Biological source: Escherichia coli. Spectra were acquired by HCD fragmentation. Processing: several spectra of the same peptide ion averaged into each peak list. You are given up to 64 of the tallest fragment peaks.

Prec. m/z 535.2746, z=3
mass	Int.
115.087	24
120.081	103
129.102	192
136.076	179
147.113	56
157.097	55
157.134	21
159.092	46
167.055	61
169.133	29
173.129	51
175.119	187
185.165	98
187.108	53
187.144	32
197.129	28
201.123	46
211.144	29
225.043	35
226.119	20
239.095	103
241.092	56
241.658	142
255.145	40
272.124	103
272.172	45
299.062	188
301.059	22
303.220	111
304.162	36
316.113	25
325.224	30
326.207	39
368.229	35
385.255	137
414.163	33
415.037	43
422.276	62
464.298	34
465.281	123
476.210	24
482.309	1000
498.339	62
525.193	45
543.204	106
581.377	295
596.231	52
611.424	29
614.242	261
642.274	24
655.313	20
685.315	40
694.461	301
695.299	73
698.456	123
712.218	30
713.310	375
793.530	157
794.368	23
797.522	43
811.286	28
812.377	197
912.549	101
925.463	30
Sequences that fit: {"ASGT[Phospho]DEAVVLVPPIR": "toss-up", "AS[Phospho]GTDEAVVLVPPIR": "toss-up"}
Too few site-determining ions to place the modification firmly.
Protein match: Large ribosomal subunit assembly factor BipA (bipA, P0DTT0); Protein positions: 548-562; Protein's organism: Escherichia coli
Annotation, assuming the first:
* 175.119 = y1
* 385.255 = y3
* 482.309 = y4
* 241.658 = y4^2
* 581.377 = y5
* 694.461 = y6
* 793.530 = y7
* 712.218 = b7
* 811.286 = b8
* 368.229 = y3-NH3
* 464.298 = y4-H2O
* 465.281 = y4-NH3
* 414.163 = b5-H3PO4
* 543.204 = b6-H3PO4
* 614.242 = b7-H3PO4
* 713.310 = b8-H3PO4
* 812.377 = b9-H3PO4
* 925.463 = b10-H3PO4
* 169.133 = VP-CO internal
* 197.129 = VP internal
* 211.144 = PI internal
* 316.113 = DEA internal